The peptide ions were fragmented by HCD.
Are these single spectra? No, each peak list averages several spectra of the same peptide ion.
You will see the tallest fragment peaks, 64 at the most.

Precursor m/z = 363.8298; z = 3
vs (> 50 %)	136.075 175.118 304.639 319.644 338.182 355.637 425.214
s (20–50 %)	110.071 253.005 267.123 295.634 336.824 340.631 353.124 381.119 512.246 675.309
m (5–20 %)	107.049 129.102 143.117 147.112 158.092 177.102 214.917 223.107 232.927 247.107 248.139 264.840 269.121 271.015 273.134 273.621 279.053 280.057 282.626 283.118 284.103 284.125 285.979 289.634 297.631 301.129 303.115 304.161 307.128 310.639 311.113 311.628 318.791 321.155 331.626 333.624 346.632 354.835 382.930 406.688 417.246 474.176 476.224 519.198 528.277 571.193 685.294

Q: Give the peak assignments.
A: [(110.071, "imm(H)"), (136.075, "imm(Y)"), (158.092, "y1-NH3"), (175.118, "y1"), (321.155, "y2-NH3"), (338.182, "y2"), (406.688, "y6(2+)"), (425.214, "y3"), (512.246, "y4"), (675.309, "y5")]

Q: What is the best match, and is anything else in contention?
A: NYHYSSYR (confident)

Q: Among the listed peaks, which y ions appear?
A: y1, y2, y3, y4, y5 and y6.

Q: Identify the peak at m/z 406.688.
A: Assignment for m/z 406.688: y6(2+), i.e. the last 6 residues (HYSSYR), charge 2+.

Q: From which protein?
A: Keratin-associated protein 24-1 (KRTAP24-1, Q3LI83), residues 207 to 214.